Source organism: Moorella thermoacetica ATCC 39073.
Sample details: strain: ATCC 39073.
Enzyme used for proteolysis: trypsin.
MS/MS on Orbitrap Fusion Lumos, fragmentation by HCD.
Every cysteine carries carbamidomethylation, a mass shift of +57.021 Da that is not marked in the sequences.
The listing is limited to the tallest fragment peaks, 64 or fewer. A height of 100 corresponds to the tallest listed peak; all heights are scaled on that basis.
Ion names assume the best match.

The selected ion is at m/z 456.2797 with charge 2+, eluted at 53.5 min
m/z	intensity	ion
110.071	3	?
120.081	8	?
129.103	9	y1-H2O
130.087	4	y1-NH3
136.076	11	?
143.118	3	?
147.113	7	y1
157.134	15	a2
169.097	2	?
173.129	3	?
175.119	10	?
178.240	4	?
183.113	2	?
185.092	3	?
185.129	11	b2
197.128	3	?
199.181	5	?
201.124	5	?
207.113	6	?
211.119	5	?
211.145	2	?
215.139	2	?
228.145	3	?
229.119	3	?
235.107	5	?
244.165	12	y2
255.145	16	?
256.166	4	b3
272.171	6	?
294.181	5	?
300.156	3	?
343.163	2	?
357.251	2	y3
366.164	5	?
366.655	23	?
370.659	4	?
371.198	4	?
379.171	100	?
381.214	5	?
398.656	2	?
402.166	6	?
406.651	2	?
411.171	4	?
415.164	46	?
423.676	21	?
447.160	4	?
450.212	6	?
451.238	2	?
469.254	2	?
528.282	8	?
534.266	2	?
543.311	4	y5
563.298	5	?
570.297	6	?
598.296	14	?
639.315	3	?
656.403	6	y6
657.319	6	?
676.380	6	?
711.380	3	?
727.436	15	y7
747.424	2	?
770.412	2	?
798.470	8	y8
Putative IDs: {"LAALADLPK": "99%"}
Mods: none | Elemental formula: C42H74N10O12 | Mass error: -4.3 ppm | Matched intensity: 19% | Bond coverage: 7 of 8 | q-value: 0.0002 | Neutral mass: 910.545 Da